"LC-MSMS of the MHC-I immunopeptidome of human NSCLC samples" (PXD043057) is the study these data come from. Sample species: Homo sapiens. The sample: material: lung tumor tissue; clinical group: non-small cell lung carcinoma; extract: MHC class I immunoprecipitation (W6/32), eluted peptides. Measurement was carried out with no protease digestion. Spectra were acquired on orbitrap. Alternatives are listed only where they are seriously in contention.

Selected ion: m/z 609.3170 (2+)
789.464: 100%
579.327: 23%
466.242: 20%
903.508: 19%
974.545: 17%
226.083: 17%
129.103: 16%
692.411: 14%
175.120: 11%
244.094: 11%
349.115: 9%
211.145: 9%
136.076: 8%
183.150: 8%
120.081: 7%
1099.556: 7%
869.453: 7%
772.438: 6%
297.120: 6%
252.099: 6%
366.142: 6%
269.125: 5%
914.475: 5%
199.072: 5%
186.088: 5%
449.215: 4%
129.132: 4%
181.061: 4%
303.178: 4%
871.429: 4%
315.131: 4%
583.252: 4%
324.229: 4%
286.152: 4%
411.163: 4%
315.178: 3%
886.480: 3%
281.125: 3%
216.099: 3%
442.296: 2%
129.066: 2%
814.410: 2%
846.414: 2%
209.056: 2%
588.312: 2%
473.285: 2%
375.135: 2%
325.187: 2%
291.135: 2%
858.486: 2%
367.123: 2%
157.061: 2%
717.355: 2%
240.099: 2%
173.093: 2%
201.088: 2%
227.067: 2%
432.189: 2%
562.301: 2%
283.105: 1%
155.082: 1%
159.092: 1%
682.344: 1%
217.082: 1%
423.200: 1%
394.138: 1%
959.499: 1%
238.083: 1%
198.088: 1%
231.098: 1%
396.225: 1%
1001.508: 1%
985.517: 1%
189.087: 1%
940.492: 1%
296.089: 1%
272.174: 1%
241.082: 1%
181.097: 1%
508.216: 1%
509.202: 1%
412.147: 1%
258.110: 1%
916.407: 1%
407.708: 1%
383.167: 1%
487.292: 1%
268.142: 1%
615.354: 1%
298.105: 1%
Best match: ENANPLIYQR - 99%
Molecular formula: C53H84N16O17; Theoretical neutral mass: 1216.6200 Da; Mass error: -0.5 ppm; Matched intensity: 66%; Protein match: Cytosolic iron-sulfur assembly component 2B (CIAO2B, Q9Y3D0); Protein positions: 13-22; Taxon: Homo sapiens; Neutral mass: 1216.619 Da
Fragment assignments: Imm-Y 136.08, y1 175.12, internal PL-CO 183.15, internal NA 186.09, internal PL 211.15, a2 216.10, b2-H2O 226.08, b2-NH3 227.07, b2 244.09, y2-NH3 286.15, b3-H2O 297.12, b3-NH3 298.11, y2 303.18, b3 315.13, internal PLI 324.23, internal NPL 325.19, internal ANPL 396.23, b4-H2O 411.16, b4-NH3 412.15, y3-NH3 449.22, y3 466.24, internal PLIY 487.29, b5-H2O 508.22, b5-NH3 509.20, y4-NH3 562.30, y4 579.33, internal PLIYQ 615.35, y5 692.41, y6-NH3 772.44, y6 789.46, y7-NH3 886.48, y7 903.51, y8 974.55